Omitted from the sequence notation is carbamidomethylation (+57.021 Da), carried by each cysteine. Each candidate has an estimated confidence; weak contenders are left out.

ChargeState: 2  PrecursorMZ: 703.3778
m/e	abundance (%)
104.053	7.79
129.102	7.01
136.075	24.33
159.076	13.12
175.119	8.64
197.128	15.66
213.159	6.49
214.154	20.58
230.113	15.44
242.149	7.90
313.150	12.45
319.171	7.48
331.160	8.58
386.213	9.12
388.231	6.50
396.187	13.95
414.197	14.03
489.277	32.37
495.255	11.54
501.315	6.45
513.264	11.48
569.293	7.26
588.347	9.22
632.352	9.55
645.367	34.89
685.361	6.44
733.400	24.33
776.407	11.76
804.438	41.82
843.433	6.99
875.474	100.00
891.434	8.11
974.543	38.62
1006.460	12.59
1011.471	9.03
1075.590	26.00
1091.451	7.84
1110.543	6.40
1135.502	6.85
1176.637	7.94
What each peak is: 175.119 = y1, 388.231 = y4, 501.315 = y5, 632.352 = y6, 733.400 = y7, 804.438 = y8, 875.474 = y9, 974.543 = y10, 1075.590 = y11, 1176.637 = y12, 159.076 = b2, 230.113 = b3, 331.160 = b4, 313.150 = b4-18, 414.197 = b5-18, 513.264 = b6-18, 104.053 = immonium M
Ranking:
- TGATTVAATMIAAAR	very strong
Mods: none; Chemical formula: C58H104N18O20S; Share of listed intensity explained: 55%; Bond coverage: 11 of 14; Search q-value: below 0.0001; Measured neutral mass: 1404.741 Da; Order not shown by the fragments: T1-G2
Probable second peptide in the scan: QLPKDDIYEDDMGVGLGSR, charge 3, m/z 703.33; its peaks: 242.149 = b2, 319.171 = y3, 489.277 = y5, 588.347 = y6, 645.367 = y7, 776.407 = y8, 891.434 = y9, 1006.460 = y10, 1135.502 = y11

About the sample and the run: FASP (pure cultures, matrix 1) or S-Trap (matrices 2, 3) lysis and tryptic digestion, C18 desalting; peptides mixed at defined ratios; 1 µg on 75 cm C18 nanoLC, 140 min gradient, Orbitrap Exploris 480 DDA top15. Proteins were subjected to digestion with trypsin. Instrument = Orbitrap Exploris 480; fragmentation = HCD.